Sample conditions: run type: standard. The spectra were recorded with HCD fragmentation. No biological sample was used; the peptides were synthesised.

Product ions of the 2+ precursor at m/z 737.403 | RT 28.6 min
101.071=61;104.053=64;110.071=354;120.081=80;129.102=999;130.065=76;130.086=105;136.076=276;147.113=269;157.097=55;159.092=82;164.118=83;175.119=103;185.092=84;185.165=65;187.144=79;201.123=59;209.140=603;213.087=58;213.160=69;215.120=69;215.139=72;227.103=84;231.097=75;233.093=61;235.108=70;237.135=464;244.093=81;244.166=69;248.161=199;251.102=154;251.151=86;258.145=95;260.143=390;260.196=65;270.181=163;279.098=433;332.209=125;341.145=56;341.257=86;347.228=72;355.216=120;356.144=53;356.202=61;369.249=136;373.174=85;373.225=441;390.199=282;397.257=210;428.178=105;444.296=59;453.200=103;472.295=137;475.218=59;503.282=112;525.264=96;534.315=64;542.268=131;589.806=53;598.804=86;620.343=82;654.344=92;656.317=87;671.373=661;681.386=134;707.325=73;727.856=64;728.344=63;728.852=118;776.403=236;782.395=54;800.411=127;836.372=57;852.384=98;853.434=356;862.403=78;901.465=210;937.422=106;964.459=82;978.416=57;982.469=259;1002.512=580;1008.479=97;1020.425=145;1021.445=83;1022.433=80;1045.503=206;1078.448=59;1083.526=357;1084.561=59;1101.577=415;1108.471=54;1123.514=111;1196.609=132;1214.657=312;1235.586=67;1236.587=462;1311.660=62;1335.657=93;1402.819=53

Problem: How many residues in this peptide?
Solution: Its length is 13 residues.

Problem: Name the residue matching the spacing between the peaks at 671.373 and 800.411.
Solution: The residue matching the gap of 129.038 is glutamate (E), residue mass 129.043.

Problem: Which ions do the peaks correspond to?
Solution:
  104.053 immonium M
  129.102 y1-H2O
  130.086 y1-NH3
  147.113 y1
  258.145 y2-H2O
  260.143 b2
  341.257 int(KLV)
  355.216 b3-H2O
  356.202 b3-NH3
  373.174 y3-NH3
  373.225 b3
  390.199 y3
  472.295 b4
  503.282 y4
  525.264 int(PAINE)
  654.344 y6-NH3
  671.373 y6
  782.395 y7-H2O
  800.411 y7
  901.465 y8
  1002.512 y9
  1084.561 y10-NH3
  1101.577 y10
  1214.657 y11

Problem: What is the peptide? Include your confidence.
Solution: MKLVTTEPAINEK
Chance of being right: 0.99

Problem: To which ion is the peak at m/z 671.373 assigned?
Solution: You are looking at y6 at m/z 671.373, which corresponds to the last 6 residues (PAINEK), charge 1+.

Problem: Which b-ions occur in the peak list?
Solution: b2, b3 and b4.

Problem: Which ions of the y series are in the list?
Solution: y1, y3, y4, y6, y7, y8, y9, y10 and y11.